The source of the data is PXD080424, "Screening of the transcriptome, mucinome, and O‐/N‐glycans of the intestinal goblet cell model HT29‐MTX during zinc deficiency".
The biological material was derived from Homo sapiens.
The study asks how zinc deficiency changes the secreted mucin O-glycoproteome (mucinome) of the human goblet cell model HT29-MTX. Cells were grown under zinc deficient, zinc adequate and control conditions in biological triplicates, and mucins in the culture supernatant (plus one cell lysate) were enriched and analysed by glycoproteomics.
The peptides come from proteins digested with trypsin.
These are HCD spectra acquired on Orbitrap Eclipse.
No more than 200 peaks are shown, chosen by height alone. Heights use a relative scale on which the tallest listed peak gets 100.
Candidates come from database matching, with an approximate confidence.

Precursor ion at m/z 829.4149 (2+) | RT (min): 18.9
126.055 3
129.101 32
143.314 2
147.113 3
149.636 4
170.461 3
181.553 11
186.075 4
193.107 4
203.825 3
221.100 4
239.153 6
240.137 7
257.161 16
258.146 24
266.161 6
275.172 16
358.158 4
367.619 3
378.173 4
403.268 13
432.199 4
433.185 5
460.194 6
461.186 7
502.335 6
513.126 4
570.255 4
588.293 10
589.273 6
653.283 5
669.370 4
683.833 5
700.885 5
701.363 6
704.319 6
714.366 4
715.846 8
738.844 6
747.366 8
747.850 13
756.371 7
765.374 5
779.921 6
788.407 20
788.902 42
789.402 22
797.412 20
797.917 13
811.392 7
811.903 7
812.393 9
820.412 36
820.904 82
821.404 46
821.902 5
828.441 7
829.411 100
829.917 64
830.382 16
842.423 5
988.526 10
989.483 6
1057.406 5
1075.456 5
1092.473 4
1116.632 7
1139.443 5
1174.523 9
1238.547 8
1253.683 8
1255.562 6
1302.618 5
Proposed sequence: QEM[Oxidation]HKDLEEVKQK
Confidence in the match: confident, 99%
Molecular formula: C69H116N20O25S; Theoretical neutral mass: 1656.8141 Da; Precursor error: +0.7 ppm; Explained intensity: 63%; Backbone bonds with an ion: 8 of 12; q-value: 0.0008; Taxon: Bos taurus; Observed mass: 1656.815 Da; Order taken from the database: E2-M3, D6-E9
Annotated peaks: precursor^2+ (829.41) | precursor-NH3^2+ (820.90) | precursor^2+ 13C (829.92) | precursor-NH3^2+ 13C (821.40) | precursor-H2O^2+ (820.41) | y1-H2O (129.10) | y2-NH3 (258.15) | precursor-CH4SO^2+ (797.41) | y2 (275.17) | y2-H2O (257.16) | precursor-CH4SO^2+ 13C (797.92) | b12-NH3^2+ (747.85) | y3 (403.27) | y8 (988.53) | y10 (1253.68) | b12-H2O^2+ (747.37) | b10-NH3 (1238.55) | b12^2+ (756.37) | y9 (1116.63) | y4 (502.34) | HK internal (266.16) | b10 (1255.56) | y12^2+ (765.37) | precursor-NH3^2+ 13C2 (821.90) | b5-NH3 (653.28) | DLE internal (358.16) | y1 (147.11)